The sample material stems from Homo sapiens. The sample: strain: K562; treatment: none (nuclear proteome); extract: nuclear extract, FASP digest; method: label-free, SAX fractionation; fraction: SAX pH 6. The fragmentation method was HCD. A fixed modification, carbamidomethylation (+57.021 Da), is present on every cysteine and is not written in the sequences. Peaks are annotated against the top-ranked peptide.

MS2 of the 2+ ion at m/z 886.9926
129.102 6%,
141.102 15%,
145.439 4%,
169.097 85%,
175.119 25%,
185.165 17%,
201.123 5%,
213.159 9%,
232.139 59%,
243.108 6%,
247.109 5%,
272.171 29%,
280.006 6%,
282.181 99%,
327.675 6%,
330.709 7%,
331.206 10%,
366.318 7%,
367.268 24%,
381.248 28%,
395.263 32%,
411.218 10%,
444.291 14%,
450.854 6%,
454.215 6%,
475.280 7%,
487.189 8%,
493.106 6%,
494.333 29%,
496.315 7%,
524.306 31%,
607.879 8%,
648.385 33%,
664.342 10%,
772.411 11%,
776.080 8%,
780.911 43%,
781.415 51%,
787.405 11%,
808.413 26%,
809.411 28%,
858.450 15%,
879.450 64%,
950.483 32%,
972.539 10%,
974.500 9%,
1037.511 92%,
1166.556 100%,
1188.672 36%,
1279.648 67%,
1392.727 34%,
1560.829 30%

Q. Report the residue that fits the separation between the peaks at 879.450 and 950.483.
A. The gap amounts to 71.033; the matching residue is alanine (A) at residue mass 71.037.

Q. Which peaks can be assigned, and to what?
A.
* 175.119 = y1 +R
* 232.139 = y2 +G
* 331.206 = y3 +V
* 444.291 = y4 +L
* 648.385 = y6 +GF
* 808.413 = y7 +C
* 879.450 = y8 +A
* 950.483 = y9 +A
* 1037.511 = y10 +S
* 1166.556 = y11 +E
* 1279.648 = y12 +L
* 1392.727 = y13 +L
* 1560.829 = y15 +PA
* 780.911 = y15^2+
* 213.159 = b2 +VI
* 381.248 = b4 +PA
* 494.333 = b5 +L
* 185.165 = a2
* 141.102 = PA-CO internal
* 169.097 = PA internal
* 282.181 = IPA internal
* 395.263 = IPAL internal
* 524.306 = PALLE internal
* 781.415 = y15^2+ isotope

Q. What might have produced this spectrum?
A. VIPALLESAACGFLVGR [confident]